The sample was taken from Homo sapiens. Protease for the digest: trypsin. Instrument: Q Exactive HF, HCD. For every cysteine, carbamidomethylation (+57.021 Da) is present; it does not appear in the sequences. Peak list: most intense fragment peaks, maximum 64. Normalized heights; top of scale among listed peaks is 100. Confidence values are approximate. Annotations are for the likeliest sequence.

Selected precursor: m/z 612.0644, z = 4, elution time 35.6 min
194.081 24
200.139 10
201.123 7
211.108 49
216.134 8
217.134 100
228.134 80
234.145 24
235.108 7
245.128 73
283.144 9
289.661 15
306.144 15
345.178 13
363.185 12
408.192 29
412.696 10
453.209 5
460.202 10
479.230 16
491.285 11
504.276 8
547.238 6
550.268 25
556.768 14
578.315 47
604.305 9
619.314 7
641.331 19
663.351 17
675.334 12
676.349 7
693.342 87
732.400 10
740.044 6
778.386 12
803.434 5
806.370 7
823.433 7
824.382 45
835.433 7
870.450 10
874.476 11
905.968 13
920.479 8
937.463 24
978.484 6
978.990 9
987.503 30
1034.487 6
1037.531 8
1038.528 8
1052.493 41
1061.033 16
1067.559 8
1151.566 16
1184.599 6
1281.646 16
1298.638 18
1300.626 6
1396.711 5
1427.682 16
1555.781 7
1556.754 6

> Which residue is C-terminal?
Lysine, i.e. K.

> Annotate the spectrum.
ion	m/z
y2+ +SK	234.145
y3+ +E	363.185
y4+ +K	491.285
y5+ +S	578.315
y5++	289.661
y6+ +N[+0.9840]	693.342
y7+ +M	824.382
y7++	412.696
y8+ +L	937.463
y9+ +D	1052.493
y10+ +V	1151.566
y11+ +F	1298.638
y12+ +E	1427.682
y13+ +K	1555.781
y13++	778.386
y15++ +AL	870.450
y16++ +A	905.968
y17++ +Y	987.503
y18++ +F	1061.033
y19+++ +P	740.044
b2+ +VQ	228.134
y2-H2O+	216.134
y3-H2O+	345.178
y6-H2O+	675.334
y7-H2O+	806.370
y9-H2O+	1034.487
y17-H2O++	978.484
y17-NH3++	978.990
b2-NH3+	211.108
a2+	200.139
internal PF-CO	217.134
internal YA	235.108
internal PF	245.128
internal YAA	306.144
internal PFY	408.192
internal N[+0.9840]SKE	460.202
internal PFYA	479.230
internal PFYAA	550.268
internal PFYAAL	663.351

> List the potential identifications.
1. VQPFYAALKEFVDLMN[+0.9840]SKESK | high